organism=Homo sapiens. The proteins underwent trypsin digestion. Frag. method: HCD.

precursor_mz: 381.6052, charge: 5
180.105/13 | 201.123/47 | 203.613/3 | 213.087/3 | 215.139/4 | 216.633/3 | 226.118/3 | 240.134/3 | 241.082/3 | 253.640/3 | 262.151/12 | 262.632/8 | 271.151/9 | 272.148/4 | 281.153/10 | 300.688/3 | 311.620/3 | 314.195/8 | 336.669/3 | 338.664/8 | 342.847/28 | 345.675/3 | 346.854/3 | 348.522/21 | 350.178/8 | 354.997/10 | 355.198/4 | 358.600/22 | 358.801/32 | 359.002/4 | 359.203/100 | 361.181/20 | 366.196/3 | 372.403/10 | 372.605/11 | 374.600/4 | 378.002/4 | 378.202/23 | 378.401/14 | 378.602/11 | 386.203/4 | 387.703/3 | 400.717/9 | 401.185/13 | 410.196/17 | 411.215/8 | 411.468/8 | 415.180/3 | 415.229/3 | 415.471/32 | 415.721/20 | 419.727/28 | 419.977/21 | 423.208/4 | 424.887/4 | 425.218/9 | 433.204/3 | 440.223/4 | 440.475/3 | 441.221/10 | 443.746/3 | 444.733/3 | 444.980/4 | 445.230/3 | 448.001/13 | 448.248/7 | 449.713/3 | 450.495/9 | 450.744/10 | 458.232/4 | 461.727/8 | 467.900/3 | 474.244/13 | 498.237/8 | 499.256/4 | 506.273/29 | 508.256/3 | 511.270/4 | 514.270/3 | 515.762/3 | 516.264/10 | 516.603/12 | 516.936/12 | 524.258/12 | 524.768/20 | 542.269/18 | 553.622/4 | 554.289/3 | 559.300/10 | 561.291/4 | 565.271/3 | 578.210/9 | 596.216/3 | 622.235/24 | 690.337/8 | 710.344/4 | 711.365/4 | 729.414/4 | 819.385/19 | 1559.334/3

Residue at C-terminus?
It is lysine (K).

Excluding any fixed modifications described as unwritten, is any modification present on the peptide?
No, none.

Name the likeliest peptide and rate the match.
DIKKEEITKEEEREK, 0.99

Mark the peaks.
y3 2+ 216.633, y4 561.291, y4 2+ 281.153, y5 690.337, y5 2+ 345.675, y6 819.385, y6 2+ 410.196, y7 2+ 474.244, y8 2+ 524.768, y8 3+ 350.178, y11 2+ 710.344, y12 3+ 516.603, y13 3+ 559.300, y14 5+ 358.600, y3-NH3 415.229, y4-H2O 2+ 272.148, y5-H2O 2+ 336.669, y6-H2O 2+ 401.185, y8-H2O 2+ 515.762, a2 201.123, precursor-H2O 5+ 378.002, precursor-NH3 5+ 378.202, y14 5+ isotope 358.801, y14 5+ 2nd isotope 359.002, precursor-NH3 5+ isotope 378.401, precursor-NH3 5+ 2nd isotope 378.602, y12 3+ isotope 516.936